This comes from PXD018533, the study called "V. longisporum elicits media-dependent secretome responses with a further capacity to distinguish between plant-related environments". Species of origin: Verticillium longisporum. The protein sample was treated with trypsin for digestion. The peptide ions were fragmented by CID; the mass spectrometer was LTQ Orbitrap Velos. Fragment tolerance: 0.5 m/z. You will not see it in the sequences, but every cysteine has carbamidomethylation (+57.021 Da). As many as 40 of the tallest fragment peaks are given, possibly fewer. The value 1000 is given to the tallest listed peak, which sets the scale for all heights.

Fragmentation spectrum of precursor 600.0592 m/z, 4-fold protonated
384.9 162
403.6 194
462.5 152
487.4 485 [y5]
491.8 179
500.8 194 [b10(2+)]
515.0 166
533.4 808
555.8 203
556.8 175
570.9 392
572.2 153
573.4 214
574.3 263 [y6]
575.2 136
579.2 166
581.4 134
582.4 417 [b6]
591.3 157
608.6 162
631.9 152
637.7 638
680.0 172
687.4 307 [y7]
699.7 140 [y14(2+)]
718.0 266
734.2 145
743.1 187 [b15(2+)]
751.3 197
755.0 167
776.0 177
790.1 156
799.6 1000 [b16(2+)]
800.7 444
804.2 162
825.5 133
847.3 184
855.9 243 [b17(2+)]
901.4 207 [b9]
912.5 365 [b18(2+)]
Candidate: GGHNTDGFDVGNAQNILISGAIVK, 0.90
Precursor error: -0.3 ppm; Explained intensity: 37%